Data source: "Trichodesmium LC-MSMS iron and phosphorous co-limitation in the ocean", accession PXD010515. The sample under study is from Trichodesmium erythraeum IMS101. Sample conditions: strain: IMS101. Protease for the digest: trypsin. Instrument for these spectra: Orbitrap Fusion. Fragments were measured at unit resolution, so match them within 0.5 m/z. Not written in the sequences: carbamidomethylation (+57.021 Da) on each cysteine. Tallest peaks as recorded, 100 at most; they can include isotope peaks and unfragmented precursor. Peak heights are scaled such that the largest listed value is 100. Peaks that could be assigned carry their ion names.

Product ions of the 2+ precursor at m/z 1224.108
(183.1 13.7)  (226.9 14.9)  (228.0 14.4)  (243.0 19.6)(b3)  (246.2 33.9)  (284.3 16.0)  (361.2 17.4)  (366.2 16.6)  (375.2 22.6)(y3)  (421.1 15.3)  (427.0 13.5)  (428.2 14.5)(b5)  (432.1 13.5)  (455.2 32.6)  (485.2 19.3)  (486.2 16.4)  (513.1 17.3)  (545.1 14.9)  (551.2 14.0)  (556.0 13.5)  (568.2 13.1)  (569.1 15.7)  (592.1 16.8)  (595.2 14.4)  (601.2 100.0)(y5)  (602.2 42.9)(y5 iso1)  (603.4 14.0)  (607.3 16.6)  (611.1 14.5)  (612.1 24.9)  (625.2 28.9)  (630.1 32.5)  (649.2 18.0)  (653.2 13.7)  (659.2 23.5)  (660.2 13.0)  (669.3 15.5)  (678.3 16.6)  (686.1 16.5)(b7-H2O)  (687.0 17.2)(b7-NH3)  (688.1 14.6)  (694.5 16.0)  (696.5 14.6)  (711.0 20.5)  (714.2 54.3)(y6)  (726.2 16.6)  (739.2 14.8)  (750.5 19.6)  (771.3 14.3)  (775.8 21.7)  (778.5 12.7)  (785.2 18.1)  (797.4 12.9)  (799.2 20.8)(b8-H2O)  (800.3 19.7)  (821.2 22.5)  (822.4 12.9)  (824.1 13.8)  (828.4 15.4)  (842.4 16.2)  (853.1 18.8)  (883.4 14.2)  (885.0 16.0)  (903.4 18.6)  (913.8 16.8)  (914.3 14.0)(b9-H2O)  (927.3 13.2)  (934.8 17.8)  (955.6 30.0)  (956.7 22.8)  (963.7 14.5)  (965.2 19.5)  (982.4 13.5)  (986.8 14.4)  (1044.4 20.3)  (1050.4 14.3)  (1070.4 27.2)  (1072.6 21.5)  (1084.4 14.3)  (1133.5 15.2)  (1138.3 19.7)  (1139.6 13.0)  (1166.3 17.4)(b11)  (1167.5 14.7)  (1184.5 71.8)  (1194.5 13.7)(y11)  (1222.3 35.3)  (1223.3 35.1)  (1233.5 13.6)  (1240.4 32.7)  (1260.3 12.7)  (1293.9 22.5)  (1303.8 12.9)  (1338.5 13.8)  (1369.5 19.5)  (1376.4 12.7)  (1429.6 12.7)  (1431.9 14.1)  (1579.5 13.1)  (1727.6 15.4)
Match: GGQGQEFLDFSSGNPLVLPEVEK, high, 90%
Mods: none
Elemental formula: C109H167N27O37
Calculated mass: 2446.2016 Da
Bonds covered: 7 of 22
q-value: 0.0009
Protein: Aminotransferase (Tery_3688, Q10YC5)
Position in protein: 32-54
Neutral mass: 2446.201 Da
Order not fixed by the main ion series: G1-Q3, G4-Q5, E6-S11, G13-V17, P19-E20, V21-K23